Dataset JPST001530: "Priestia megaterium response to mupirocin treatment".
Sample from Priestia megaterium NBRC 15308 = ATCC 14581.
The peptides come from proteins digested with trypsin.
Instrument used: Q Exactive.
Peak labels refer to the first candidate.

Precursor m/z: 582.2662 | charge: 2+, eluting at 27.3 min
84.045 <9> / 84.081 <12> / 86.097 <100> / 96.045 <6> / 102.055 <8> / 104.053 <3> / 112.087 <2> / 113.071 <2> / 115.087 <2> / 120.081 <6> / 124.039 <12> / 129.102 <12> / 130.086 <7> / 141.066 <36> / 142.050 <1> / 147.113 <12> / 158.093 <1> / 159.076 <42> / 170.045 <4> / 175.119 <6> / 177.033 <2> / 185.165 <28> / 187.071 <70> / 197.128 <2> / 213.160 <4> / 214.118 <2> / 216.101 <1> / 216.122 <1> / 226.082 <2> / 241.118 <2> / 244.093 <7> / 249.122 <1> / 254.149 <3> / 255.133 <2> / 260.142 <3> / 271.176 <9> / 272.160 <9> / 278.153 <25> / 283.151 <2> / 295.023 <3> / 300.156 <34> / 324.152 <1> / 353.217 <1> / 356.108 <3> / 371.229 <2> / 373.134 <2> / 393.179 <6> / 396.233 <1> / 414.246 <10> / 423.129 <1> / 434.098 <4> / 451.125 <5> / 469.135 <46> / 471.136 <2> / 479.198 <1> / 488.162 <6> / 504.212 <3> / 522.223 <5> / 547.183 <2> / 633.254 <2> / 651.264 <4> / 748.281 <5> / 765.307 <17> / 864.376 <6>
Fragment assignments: 147.113 (y1); 278.153 (y2); 393.179 (y3); 522.223 (y4); 651.264 (y5); 765.307 (y6); 864.376 (y7); 187.071 (b2); 300.156 (b3); 129.102 (y1-H2O); 130.086 (y1-NH3); 260.142 (y2-H2O); 504.212 (y4-H2O); 633.254 (y5-H2O); 748.281 (y6-NH3); 159.076 (a2); 272.160 (a3); 185.165 (internal LV-CO); 213.160 (internal LV); 214.118 (internal VN); 226.082 (internal NE-H2O); 244.093 (internal NE); 373.134 (internal NEE); 488.162 (internal NEED); 84.045 (immonium E-H2O); 84.081 (immonium K-NH3); 86.097 (immonium L/I); 102.055 (immonium E); 104.053 (immonium M)
ID: GELVNEEDMK
Confidence in the match: 99%
Close rivals: none
Modified residues: none; Formula: C47H78N12O20S; Cleavages seen: 8 of 9; Measured neutral mass: 1162.518 Da